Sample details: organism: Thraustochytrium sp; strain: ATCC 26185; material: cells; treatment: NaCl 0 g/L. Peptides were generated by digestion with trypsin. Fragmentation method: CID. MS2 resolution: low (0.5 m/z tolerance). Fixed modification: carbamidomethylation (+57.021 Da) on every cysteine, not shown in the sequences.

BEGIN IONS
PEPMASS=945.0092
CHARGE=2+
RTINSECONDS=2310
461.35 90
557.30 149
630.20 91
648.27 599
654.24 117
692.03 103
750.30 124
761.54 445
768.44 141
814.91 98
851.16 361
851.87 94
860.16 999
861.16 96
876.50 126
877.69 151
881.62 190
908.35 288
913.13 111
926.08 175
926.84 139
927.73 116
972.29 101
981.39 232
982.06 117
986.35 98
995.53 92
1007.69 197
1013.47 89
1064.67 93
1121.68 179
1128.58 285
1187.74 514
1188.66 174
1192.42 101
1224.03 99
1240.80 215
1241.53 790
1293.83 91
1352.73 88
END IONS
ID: AVPVTQTAGGVFLPESSTK
Est. probability: 0.99
Modified residues: none
Elemental formula: C84H137N21O28
Bonds covered: 9 of 18
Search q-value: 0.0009
Observed mass: 1888.004 Da
Peak annotations: y6 at 648.27; y7 at 761.54; y8 at 908.35; y9 at 1007.69; y10 at 1064.67; y11 at 1121.68; y12 at 1192.42; y13 at 1293.83; y17^2 at 860.16; b8 at 768.44; b11 at 981.39; b12 at 1128.58; b13 at 1241.53; y6-H2O at 630.20; y17-H2O^2 at 851.16; b8-H2O at 750.30